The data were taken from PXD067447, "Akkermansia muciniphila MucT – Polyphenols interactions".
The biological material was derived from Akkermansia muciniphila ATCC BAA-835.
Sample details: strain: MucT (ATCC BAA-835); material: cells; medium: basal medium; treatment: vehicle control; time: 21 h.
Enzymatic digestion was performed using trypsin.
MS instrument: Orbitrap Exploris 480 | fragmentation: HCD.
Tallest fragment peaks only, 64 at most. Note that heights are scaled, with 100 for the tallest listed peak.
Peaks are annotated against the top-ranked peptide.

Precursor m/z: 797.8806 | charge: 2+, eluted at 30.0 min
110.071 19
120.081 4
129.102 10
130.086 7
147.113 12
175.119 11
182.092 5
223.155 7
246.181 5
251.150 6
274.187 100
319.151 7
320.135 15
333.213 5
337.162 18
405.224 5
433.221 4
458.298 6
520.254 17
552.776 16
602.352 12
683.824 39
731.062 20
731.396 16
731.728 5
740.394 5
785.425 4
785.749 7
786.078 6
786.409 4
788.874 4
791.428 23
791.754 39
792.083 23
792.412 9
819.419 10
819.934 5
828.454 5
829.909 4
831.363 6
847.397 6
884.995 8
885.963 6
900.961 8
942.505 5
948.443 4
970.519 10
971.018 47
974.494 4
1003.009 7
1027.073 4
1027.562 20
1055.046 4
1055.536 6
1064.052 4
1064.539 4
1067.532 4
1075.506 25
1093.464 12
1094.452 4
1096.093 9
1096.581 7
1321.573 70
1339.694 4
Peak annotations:
- 120.081: Imm-F
- 175.119: y1
- 274.187: y2
- 520.254: y4
- 552.776: y9 2+
- 683.824: y11 2+
- 788.874: precursor-H2O 2+
- 847.397: b7
- 948.443: y8
- 1075.506: b9
- 1321.573: b11
Best candidate: IDFDREALDMDVR (99%)
Modified residues: none
Chemical formula: C67H107N19O24S
Mass error: +0.6 ppm
Bonds covered: 7 of 12
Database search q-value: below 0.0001
Protein match: Uncharacterized protein (Amuc_0332, B2UMW5)
Organism: Akkermansia muciniphila
Observed mass: 1593.747 Da
Order not fixed by the main ion series: I1-D2, F3-D4, E6-A7, L8-D9, M10-D11